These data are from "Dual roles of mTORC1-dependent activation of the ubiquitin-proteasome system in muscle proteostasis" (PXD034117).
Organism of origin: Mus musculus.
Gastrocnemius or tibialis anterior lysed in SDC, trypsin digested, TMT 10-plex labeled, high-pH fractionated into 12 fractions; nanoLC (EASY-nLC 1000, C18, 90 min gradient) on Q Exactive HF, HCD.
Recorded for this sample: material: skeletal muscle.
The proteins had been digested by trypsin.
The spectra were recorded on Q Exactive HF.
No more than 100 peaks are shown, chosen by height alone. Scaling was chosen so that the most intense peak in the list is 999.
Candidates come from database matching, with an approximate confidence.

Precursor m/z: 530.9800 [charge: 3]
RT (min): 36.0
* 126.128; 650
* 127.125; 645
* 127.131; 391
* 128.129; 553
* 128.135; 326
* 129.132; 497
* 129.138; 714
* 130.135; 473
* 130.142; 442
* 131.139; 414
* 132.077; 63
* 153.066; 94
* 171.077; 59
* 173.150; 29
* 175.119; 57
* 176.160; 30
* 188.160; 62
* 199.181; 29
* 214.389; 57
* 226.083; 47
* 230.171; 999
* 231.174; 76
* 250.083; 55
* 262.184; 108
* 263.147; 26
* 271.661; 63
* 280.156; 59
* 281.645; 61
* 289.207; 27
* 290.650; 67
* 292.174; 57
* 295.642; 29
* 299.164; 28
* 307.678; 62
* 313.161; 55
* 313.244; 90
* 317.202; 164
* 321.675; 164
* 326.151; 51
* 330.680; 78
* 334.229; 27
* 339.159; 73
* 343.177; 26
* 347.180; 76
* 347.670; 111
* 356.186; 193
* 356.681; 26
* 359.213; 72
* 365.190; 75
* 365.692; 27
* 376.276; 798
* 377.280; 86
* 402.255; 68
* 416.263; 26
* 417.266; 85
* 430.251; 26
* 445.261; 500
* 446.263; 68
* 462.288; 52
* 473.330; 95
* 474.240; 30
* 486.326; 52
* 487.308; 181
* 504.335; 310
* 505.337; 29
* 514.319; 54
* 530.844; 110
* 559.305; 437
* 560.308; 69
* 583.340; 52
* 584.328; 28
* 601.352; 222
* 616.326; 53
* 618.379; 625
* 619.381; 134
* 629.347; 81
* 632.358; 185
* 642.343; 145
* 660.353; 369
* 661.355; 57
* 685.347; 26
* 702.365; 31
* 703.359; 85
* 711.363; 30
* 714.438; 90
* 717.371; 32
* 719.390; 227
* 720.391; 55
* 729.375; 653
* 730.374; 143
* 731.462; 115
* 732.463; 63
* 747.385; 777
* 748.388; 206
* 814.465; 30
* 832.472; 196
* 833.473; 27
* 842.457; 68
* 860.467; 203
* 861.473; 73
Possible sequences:
* (tmt)-SQNTSLINQK(tmt) (99%)
Modified residues: a TMT 6/10/11-plex tag on the N-terminus and a TMT 6/10/11-plex tag on K10
Mass error: +2.5 ppm
Intensity explained: 81%
Backbone bonds with an ion: 9 of 9
Peptide ends: one end was not made by the enzyme
Residues whose order the peaks leave open: none
Annotation:
  376.28 y1
  504.34 y2
  618.38 y3
  731.46 y4
  317.20 b1
  445.26 b2
  559.31 b3
  660.35 b4
  747.39 b5
  860.47 b6
  486.33 y2-H2O
  487.31 y2-NH3
  601.35 y3-NH3
  714.44 y4-NH3
  642.34 b4-H2O
  729.38 b5-H2O
  842.46 b6-H2O
  289.21 a1
  417.27 a2
  632.36 a4
  719.39 a5
  832.47 a6
  230.17 whole tag
  126.13 reporter
  127.13 reporter
  127.13 reporter
  128.13 reporter
  128.14 reporter
  129.13 reporter
  129.14 reporter
  130.14 reporter
  130.14 reporter
  131.14 reporter
  231.17 whole tag iso1
  377.28 y1 iso1
  446.26 b2 iso1
  505.34 y2 iso1
  560.31 b3 iso1
  619.38 y3 iso1
  661.36 b4 iso1
  720.39 a5 iso1
  730.37 b5-H2O iso1
  732.46 y4 iso1
  748.39 b5 iso1
  833.47 a6 iso1
  861.47 b6 iso1